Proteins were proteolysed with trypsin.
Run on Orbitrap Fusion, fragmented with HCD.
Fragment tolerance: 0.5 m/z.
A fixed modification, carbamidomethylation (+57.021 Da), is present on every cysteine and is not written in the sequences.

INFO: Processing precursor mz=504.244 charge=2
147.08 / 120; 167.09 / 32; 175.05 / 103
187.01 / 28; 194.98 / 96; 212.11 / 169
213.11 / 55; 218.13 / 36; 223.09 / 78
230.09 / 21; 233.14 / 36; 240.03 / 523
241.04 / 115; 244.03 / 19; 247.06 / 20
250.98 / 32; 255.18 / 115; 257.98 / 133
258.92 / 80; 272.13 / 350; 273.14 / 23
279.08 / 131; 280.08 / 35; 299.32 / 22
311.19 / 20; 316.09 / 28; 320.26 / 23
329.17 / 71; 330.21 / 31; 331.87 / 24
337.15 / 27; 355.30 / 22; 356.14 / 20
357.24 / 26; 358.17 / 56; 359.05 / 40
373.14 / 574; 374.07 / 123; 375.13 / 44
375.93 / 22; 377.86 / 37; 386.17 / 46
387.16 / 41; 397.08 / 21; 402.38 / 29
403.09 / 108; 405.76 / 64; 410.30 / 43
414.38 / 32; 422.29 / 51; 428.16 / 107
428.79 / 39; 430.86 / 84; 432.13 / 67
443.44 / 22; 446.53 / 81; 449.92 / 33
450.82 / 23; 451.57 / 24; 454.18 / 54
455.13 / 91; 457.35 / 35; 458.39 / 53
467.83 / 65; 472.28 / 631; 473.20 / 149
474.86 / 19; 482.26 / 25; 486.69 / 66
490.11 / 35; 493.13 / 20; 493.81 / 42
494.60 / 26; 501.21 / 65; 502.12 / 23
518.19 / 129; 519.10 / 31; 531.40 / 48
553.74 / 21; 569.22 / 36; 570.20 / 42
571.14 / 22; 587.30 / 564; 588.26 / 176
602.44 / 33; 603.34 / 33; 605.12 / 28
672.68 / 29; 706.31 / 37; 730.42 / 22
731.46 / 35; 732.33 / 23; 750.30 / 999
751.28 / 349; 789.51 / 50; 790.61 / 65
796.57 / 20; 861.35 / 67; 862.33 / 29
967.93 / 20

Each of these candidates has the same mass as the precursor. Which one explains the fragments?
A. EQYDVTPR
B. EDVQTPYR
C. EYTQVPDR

Best fit: A
The matched b and y ions number 8 for A, 2 for B and 5 for C.

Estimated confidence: 0.99
Fragment matches:
y(1): 175.05
a(2): 230.09
b(2)-H2O: 240.03
b(2): 257.98
y(2): 272.13
y(3): 373.14
y(3)+i: 374.07
b(3)-H2O: 403.09
y(7)-H2O^2: 430.86
y(4)-H2O: 454.18
y(4)-NH3: 455.13
y(4): 472.28
y(4)+i: 473.20
b(4)-H2O: 518.19
y(5)-H2O: 569.22
y(5)-NH3: 570.20
y(5): 587.30
y(5)+i: 588.26
y(6): 750.30
y(6)+i: 751.28
y(7)-NH3: 861.35
y(7)-NH3+i: 862.33